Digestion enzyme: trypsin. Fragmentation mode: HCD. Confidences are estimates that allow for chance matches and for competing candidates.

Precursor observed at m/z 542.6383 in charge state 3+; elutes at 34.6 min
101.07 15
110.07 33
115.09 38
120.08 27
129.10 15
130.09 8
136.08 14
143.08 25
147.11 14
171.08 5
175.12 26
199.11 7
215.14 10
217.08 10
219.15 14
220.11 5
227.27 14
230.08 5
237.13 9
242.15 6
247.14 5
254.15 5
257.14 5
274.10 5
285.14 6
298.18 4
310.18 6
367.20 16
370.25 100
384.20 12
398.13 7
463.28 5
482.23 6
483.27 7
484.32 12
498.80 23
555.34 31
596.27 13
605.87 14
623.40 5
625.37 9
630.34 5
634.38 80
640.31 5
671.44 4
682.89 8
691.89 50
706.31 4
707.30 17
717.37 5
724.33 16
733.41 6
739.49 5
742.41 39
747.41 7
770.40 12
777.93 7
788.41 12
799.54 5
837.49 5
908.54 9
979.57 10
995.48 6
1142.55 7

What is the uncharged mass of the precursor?
Computed: 1624.893 Da. Method: (m/z − 1.00728) × 3.

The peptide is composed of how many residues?
The peptide is 16 residues long.

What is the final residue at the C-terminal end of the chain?
Arginine, symbol R.

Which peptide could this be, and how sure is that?
AATDGTLAADVRPLVR [0.99]

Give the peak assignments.
115.09 -> a2 | 143.08 -> b2 | 175.12 -> y1 | 215.14 -> int(TL) | 217.08 -> int(TD) | 274.10 -> int(TDG) | 370.25 -> y6^2+ | 463.28 -> y8^2+ | 484.32 -> y4 | 498.80 -> y9^2+ | 555.34 -> y10^2+ | 605.87 -> y11^2+ | 623.40 -> y5-NH3 | 625.37 -> y12-H2O^2+ | 634.38 -> y12^2+ | 682.89 -> y13-H2O^2+ | 691.89 -> y13^2+ | 733.41 -> y14-H2O^2+ | 739.49 -> y6 | 742.41 -> y14^2+ | 777.93 -> y15^2+ | 837.49 -> y7-NH3 | 908.54 -> y8-NH3 | 979.57 -> y9-NH3

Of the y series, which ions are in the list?
y1, y4, y6, y8, y9, y10, y11, y12, y13, y14 and y15.